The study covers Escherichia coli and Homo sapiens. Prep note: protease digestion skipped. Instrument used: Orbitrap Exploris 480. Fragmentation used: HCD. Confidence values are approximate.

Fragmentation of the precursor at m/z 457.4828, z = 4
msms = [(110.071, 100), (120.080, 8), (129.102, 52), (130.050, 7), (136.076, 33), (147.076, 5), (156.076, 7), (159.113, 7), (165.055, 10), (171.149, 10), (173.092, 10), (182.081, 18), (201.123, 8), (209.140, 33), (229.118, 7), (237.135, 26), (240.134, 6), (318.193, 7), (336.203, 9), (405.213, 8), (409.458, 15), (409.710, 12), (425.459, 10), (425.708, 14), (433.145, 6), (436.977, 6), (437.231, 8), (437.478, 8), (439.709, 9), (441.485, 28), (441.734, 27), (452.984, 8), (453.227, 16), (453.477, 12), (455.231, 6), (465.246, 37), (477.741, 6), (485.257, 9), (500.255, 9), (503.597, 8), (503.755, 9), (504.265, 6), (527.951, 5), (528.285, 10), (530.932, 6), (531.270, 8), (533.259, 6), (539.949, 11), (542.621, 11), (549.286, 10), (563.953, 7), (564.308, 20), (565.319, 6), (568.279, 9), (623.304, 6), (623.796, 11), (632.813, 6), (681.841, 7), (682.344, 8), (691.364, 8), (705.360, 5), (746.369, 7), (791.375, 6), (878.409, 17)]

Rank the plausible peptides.
HVVEVQEKSSGRTAHY [secure]

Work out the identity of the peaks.
y1 +Y at 182.081 | y7 at 791.375 | y8 +S at 878.409 | y8++ at 439.709 | y9++ +K at 503.755 | y10++ +E at 568.279 | y12++ +VQ at 681.841 | y13++ +E at 746.369 | y14+++ +V at 530.932 | y15+++ +V at 563.953 | b2 +HV at 237.135 | b3 +V at 336.203 | b4 +E at 465.246 | b5 +V at 564.308 | b14+++ at 503.597 | b15+++ +H at 549.286 | y11-H2O++ at 623.304 | y11-NH3++ at 623.796 | b3-H2O at 318.193 | a2 at 209.140 | parent-H2O++++ at 452.984 | parent-NH3++++ at 453.227 | int. TA at 173.092 | int. VE-CO at 201.123 | int. VE at 229.118 | imm H at 110.071 | imm Y at 136.076 | parent-NH3++++ M+1 at 453.477 | y14+++ M+1 at 531.270 | y12++ M+1 at 682.344